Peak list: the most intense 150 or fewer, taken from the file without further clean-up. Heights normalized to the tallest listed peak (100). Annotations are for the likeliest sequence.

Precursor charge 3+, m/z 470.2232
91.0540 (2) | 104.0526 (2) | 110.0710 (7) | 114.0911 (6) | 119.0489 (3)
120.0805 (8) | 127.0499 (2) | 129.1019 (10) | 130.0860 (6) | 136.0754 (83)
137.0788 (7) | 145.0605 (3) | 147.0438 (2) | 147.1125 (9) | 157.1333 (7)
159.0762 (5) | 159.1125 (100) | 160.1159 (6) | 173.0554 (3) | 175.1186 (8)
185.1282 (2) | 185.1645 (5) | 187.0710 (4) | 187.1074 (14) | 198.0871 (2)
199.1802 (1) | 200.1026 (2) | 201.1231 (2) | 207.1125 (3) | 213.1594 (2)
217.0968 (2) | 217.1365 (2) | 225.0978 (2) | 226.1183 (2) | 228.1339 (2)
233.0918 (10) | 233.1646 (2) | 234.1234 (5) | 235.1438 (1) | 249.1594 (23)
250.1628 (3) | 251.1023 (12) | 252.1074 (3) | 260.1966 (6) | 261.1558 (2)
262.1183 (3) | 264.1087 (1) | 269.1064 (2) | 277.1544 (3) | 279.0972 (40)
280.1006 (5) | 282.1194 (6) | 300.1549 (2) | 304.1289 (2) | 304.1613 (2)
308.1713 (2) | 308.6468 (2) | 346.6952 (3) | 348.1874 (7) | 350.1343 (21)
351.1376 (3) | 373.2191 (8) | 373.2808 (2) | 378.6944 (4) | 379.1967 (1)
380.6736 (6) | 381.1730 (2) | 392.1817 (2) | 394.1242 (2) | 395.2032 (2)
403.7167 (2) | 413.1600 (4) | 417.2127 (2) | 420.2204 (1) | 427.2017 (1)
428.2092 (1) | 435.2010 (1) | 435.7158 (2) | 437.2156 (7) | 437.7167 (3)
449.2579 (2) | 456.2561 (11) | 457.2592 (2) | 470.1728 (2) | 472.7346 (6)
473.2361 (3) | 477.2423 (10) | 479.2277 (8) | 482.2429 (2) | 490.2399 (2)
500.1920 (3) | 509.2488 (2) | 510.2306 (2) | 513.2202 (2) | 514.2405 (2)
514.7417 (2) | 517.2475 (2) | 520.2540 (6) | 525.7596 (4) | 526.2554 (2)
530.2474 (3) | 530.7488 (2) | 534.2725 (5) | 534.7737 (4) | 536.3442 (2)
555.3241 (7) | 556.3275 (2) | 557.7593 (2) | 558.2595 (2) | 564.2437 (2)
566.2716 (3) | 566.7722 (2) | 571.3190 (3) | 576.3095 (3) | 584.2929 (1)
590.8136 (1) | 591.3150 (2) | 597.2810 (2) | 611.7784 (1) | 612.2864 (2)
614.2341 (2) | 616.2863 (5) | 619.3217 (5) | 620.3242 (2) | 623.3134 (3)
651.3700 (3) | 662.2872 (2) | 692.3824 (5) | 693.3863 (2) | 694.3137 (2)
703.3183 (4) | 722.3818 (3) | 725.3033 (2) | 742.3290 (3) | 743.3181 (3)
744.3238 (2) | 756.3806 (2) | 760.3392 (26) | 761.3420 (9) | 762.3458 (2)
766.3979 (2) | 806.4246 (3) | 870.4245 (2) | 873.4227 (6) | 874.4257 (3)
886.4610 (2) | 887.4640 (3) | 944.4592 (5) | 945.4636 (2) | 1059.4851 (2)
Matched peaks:
147.1125 y1
261.1558 y2
348.1874 y3
479.2277 y4
616.2863 y5
308.6468 y5(2+)
703.3183 y6
760.3392 y7
380.6736 y7(2+)
873.4227 y8
437.2156 y8(2+)
944.4592 y9
472.7346 y9(2+)
1059.4851 y10
530.2474 y10(2+)
611.7784 y11(2+)
187.1074 b2
129.1019 y1-18
130.0860 y1-17
742.3290 y7-18
743.3181 y7-17
428.2092 y8-18(2+)
159.1125 a2
127.0499 int. GS-18
145.0605 int. GS
157.1333 int. AL-28
159.0762 int. DA-28
185.1282 int. AL
187.0710 int. DA
225.0978 int. SH
251.1023 int. YD-28
264.1087 int. GSH-18
269.1064 int. HM
279.0972 int. YD
282.1194 int. GSH
300.1549 int. DAL
350.1343 int. YDA
395.2032 int. LGSH
413.1600 int. GSHM
104.0526 immonium M
110.0710 immonium H
136.0754 immonium Y
137.0788 immonium Y 13C
160.1159 a2 13C
252.1074 int. YD-28 13C
280.1006 int. YD 13C
351.1376 int. YDA 13C
381.1730 y7(2+) 13C
437.7167 y8(2+) 13C
473.2361 y9(2+) 13C
530.7488 y10(2+) 13C
744.3238 y7-17 13C
761.3420 y7 13C
762.3458 y7 13C2
874.4257 y8 13C
945.4636 y9 13C
Candidate sequences:
- SVYDALGSHMSNK (99%)
Modified residues: none
Formula: C59H93N17O21S
Calculated mass: 1407.6453 Da
Neutral mass: 1407.648 Da
Order not fixed by the main ion series: S1-V2

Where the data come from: Sample details: organism: Aurantiochytrium limacinum; strain: ATCC MYA-1381. Protein digestion was performed with trypsin. Spectra were acquired by HCD fragmentation; the instrument was Orbitrap Fusion Lumos.